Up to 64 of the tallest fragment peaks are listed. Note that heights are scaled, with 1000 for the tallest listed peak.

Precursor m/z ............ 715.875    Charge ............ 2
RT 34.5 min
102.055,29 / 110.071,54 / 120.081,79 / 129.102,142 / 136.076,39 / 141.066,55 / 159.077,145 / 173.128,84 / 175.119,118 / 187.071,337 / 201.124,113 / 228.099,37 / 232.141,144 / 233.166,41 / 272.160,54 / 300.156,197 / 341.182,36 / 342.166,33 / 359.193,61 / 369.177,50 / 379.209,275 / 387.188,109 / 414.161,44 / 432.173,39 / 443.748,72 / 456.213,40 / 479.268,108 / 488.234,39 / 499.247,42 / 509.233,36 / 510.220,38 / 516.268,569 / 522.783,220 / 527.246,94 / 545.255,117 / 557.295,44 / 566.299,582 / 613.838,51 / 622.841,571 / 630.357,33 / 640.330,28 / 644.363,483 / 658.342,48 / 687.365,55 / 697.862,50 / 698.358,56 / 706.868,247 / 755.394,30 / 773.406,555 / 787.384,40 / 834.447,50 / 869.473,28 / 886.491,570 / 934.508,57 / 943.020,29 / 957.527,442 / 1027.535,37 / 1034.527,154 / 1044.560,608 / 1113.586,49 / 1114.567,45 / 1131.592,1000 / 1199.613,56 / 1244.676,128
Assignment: GEISSALEKHFGR
Est. probability: 99%
PTMs: none
Calculated monoisotopic mass: 1429.7314 Da
Explained intensity: 91%
Cleavages seen: 12 of 12
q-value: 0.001
Source protein: methylmalonyl-CoA mutase (Amuc_1983, B2UNS8)
Organism: Akkermansia muciniphila
Termini: one end was not made by the enzyme
Marked peaks:
175.12	y1
232.14	y2
379.21	y3
516.27	y4
644.36	y5
773.41	y6
886.49	y7
443.75	y7 2+
957.53	y8
479.27	y8 2+
1044.56	y9
522.78	y9 2+
1131.59	y10
566.30	y10 2+
1244.68	y11
622.84	y11 2+
687.37	y12 2+
187.07	b2
300.16	b3
387.19	b4
545.26	b6
658.34	b7
787.38	b8
1199.61	b11
755.39	y6-H2O
1027.54	y9-NH3
1113.59	y10-H2O
1114.57	y10-NH3
557.30	y10-H2O 2+
613.84	y11-H2O 2+
369.18	b4-H2O
456.21	b5-H2O
527.25	b6-H2O
640.33	b7-H2O
1034.53	b10-H2O
159.08	a2
272.16	a3
359.19	a4
706.87	precursor-H2O 2+
173.13	int(IS-CO)
201.12	int(IS)
102.06	imm. E
110.07	imm. H
120.08	imm. F

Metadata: Sampled organism(s): Akkermansia muciniphila ATCC BAA-835. The protease here was trypsin. Run on Orbitrap Exploris 480, fragmented with HCD.